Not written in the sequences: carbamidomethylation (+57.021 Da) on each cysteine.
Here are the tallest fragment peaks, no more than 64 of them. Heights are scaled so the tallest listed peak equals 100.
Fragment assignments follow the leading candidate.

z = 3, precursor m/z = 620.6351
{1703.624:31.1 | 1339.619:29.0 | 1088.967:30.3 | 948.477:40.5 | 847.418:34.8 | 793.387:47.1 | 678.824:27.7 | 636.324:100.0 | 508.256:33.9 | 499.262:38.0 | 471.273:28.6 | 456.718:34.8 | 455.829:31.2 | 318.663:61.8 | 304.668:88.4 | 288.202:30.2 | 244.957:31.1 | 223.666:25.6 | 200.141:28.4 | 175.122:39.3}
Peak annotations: {"y7": 847.418, "y8": 948.477, "b4": 499.262, "b5": 636.324, "b5^2+": 318.663, "b7^2+": 456.718, "b11^2+": 678.824, "b11-NH3": 1339.619}
Proposed peptides:
1. RLDNHFETTQNVEEK, 0.90
Mods: none
Formula: C78H122N24O29
Mass error: +1.4 ppm
Matched intensity: 45%
Bond coverage: 5 of 14
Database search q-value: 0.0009
Observed mass: 1858.883 Da

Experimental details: Conditions of this sample: organism: Plasmodium falciparum; strain: NF54; extract: streptavidin pull-down of biotinylated proteins; method: nanoLC-MS/MS Orbitrap Exploris 480 DDA positive mode. Protease used: trypsin. Fragmentation | HCD.